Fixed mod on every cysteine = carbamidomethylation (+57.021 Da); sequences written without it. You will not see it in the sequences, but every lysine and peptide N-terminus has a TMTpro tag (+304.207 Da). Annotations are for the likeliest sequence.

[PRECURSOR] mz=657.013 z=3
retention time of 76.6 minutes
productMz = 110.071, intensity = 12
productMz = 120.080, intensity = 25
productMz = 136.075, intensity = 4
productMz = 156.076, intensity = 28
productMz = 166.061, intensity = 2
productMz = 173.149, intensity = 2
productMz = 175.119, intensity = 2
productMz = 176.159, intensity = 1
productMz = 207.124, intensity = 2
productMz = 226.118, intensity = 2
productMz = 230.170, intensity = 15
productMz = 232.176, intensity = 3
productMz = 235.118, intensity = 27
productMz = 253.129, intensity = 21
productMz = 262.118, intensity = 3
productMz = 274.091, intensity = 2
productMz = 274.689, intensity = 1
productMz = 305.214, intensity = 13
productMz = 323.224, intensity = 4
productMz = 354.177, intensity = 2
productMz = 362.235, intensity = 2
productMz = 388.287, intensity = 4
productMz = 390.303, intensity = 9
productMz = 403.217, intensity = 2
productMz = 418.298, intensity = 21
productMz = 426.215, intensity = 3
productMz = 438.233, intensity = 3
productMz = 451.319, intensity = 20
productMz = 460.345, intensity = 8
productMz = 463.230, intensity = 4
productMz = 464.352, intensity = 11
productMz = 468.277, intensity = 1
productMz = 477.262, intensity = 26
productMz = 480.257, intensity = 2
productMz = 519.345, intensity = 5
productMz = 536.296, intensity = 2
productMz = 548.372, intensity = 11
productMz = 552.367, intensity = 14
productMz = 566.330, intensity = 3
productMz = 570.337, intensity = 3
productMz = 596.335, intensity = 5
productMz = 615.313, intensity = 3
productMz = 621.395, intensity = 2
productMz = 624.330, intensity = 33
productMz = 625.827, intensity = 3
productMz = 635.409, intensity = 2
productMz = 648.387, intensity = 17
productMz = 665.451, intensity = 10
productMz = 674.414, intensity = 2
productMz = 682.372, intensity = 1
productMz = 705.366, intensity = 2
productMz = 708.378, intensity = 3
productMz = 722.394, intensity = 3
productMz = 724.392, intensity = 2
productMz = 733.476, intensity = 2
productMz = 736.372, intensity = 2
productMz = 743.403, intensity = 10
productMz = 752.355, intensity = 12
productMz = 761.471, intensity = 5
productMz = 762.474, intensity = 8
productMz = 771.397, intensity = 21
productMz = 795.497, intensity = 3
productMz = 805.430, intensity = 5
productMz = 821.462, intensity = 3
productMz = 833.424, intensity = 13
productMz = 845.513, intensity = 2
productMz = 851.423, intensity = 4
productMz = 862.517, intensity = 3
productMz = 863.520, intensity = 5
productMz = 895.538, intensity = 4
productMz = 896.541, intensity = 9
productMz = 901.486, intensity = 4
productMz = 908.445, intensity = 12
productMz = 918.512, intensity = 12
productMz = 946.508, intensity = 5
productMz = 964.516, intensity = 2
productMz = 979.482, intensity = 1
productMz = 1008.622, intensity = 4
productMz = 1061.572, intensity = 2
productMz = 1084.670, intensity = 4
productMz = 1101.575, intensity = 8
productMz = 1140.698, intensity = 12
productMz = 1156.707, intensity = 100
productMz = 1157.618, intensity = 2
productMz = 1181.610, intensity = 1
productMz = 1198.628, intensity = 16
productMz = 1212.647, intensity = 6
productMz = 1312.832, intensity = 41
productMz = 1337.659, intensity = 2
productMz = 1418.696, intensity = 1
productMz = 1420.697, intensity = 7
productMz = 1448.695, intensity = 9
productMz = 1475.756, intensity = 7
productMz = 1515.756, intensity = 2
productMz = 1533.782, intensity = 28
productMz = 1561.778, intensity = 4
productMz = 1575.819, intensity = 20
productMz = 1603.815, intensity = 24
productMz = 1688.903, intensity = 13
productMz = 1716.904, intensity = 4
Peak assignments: y(1) +H 156.076 | y(2) +P 253.129 | y(9) 1101.575 | y(10) +P 1198.628 | b(1) +G 362.235 | b(2) +D 477.262 | b(3) +F 624.330 | b(4) +F 771.397 | b(8)^2+ 625.827 | b(10) +PQ 1475.756 | b(11) +Q 1603.815 | b(12) +L 1716.904 | y(2)-H2O 235.118 | y(10)-NH3 1181.610 | a(3) 596.335 | a(4) 743.403 | a(11) 1575.819 | a(12) 1688.903 | PQQ internal 354.177 | PPER internal 480.257 | PPERPQ internal 705.366 | PERPQQ internal 736.372 | immonium H 110.071 | immonium F 120.080 | cleaved tag 305.214
Proposed peptide: GDFFPPERPQQLPH
Conf.: very high, 99%
Molecular formula: C85[13C]7H134N22[15N]2O24; Peptide ends: one end was not made by the enzyme

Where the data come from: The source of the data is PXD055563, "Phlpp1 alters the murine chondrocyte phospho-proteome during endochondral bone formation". Source species: Mus musculus. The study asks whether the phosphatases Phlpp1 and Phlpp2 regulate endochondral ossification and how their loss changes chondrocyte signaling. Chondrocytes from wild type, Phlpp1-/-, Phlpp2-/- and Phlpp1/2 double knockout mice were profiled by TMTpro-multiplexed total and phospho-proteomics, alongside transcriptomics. Sample details: material: chondrocytes; extract: total protein (unenriched); fraction: 12. Digestion protease: trypsin. MS/MS acquired on Orbitrap Fusion Lumos.